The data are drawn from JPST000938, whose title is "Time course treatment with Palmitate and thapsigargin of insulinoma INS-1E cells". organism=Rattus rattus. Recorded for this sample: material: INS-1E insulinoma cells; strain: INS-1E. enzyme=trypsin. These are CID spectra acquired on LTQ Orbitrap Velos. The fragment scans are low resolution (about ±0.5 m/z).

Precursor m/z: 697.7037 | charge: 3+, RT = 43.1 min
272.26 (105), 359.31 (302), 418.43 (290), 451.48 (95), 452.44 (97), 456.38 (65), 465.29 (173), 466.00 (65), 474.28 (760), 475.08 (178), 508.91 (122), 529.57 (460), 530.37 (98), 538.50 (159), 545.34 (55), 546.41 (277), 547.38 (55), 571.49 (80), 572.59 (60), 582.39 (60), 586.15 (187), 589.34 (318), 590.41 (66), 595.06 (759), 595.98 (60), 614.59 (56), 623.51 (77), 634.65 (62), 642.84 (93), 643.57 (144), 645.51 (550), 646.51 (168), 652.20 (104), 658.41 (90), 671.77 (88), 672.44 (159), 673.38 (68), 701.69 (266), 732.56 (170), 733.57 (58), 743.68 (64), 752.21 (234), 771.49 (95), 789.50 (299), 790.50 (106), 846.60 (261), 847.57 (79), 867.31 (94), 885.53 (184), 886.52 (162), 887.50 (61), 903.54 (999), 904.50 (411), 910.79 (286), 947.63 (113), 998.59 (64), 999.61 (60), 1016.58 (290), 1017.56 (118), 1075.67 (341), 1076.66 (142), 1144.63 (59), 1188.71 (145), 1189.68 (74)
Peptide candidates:
1. [+304.2054]-IQVSNTQINVTDDSPR: 0.99
Error: -0.9 ppm
Backbone bonds with an ion: 14 of 15
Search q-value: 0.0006
Residues the ladder does not order: P15-R16
Assigned peaks:
m/z 272.26: y2+
m/z 359.31: y3+
m/z 474.28: y4+
m/z 589.34: y5+
m/z 789.50: y7+
m/z 903.54: y8+
m/z 452.44: y8++
m/z 1016.58: y9+
m/z 508.91: y9++
m/z 1144.63: y10+
m/z 623.51: y11++
m/z 418.43: b1+
m/z 546.41: b2+
m/z 645.51: b3+
m/z 732.56: b4+
m/z 846.60: b5+
m/z 947.63: b6+
m/z 1075.67: b7+
m/z 538.50: b7++
m/z 1188.71: b8+
m/z 595.06: b8++
m/z 652.20: b9++
m/z 701.69: b10++
m/z 752.21: b11++
m/z 867.31: b13++
m/z 910.79: b14++
m/z 456.38: y4-H2O+
m/z 771.49: y7-H2O+
m/z 885.53: y8-H2O+
m/z 998.59: y9-H2O+
m/z 586.15: b8-H2O++
m/z 475.08: y4+ isotope
m/z 547.38: b2+ isotope
m/z 590.41: y5+ isotope
m/z 646.51: b3+ isotope
m/z 733.57: b4+ isotope
m/z 790.50: y7+ isotope
m/z 847.57: b5+ isotope
m/z 904.50: y8+ isotope
m/z 1017.56: y9+ isotope
m/z 1076.66: b7+ isotope
m/z 1189.68: b8+ isotope